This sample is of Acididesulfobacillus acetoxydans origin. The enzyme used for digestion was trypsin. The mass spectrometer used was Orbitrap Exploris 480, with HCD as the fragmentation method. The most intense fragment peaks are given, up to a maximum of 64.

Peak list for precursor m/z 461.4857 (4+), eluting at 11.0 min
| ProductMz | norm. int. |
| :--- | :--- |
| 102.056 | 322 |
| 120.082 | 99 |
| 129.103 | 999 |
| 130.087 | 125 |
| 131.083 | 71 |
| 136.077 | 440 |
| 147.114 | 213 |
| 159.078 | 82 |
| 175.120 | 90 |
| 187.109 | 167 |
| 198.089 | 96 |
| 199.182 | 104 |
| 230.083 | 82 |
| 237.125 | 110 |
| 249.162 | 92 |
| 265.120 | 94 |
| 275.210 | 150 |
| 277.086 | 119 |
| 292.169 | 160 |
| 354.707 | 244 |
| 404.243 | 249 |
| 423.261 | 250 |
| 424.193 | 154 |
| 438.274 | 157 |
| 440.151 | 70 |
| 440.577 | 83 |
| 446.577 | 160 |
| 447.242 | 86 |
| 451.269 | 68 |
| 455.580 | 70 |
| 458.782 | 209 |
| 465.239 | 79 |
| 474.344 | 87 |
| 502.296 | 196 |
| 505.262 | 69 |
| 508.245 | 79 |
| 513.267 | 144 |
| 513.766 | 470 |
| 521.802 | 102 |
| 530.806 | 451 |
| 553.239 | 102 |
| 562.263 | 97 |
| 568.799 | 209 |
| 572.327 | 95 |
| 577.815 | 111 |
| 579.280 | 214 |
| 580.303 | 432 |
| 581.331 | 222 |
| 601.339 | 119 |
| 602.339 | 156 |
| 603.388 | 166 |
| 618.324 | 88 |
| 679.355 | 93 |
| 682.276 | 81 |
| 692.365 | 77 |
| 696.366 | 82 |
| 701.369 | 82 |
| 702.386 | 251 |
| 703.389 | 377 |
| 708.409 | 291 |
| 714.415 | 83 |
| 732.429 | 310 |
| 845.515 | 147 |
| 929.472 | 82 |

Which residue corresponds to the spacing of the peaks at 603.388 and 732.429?
Difference 129.041, in line with glutamate (E) (residue mass 129.043).

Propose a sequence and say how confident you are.
#1 IYM[+15.9949]EETGSALEEAKKK, confident

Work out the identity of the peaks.
y1-H2O 129.103, y10^2+ 530.806, imm Y 136.077, imm E 102.056, y6 732.429, y7^2+ 423.261, y11^2+ 581.331, y1 147.114, y8^2+ 458.782, y9^2+ 502.296, y5 603.388, b3 424.193, y2 275.210, y7 845.515, y1-NH3 130.087, b4 553.239, y10-H2O^2+ 521.802, y11-H2O^2+ 572.327, a2 249.162, y4 474.344, y6-H2O 714.415, y13-H2O^2+ 701.369, b5 682.276, int. YM[+15.9949]E 440.151
Likely co-fragmented peptide: KYTDAVTYYKK, charge 3, m/z 460.58; its peaks: b2 292.169, y3 438.274, b4 508.245, b5 579.280, y4 601.339, y5 702.386